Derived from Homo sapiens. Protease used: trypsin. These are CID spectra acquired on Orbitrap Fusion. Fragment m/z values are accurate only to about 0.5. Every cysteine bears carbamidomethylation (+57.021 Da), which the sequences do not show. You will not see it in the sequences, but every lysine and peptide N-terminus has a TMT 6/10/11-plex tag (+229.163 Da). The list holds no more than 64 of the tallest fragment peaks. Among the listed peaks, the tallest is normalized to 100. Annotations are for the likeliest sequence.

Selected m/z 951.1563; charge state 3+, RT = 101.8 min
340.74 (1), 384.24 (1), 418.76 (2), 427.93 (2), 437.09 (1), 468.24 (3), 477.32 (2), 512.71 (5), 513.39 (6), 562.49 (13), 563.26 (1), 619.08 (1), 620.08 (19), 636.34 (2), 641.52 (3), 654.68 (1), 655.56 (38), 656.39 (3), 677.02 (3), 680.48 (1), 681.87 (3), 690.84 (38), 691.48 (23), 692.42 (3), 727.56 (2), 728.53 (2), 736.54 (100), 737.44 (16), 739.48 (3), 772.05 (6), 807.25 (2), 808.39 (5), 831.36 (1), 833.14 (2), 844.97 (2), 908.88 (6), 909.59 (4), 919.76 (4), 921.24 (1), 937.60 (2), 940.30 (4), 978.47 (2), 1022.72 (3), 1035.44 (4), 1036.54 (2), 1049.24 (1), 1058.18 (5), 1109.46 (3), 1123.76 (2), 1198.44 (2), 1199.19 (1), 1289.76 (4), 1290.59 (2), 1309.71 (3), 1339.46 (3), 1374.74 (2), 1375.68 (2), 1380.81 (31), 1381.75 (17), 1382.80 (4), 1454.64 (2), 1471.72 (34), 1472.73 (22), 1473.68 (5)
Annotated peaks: 636.34 y5, 808.39 y7 +AT, 1035.44 y10 +GGL, 1374.74 y13 +PNQ, 1471.72 y14 +P, 736.54 y14^2, 772.05 y15^2 +A, 680.48 b4, 477.32 b7^2 +SSV, 1123.76 b9 +AV, 562.49 b9^2, 620.08 b10^2 +D, 1309.71 b11 +A, 655.56 b11^2, 1380.81 b12 +A, 690.84 b12^2, 937.60 b17^2, 1022.72 b19^2 +GL, 1058.18 b20^2 +A, 1289.76 b24^2, 1339.46 b25^2 +V, 1036.54 y10 M+1, 1375.68 y13 M+1, 1381.75 b12 M+1, 1472.73 y14 M+1
Top hit: LLSHSSVAVDAAPPNQGGLATCSDVR
Confidence in the match: 99%
Alternatives: none in contention
Error: -0.9 ppm
Intensity explained: 73%
Source protein: Protein TANC1 (TANC1, Q9C0D5)
Location: 1630-1655
Residues the ladder does not order: L1-H4, S5-V7, A8-V9, P14-Q16, G18-L19, C22-D24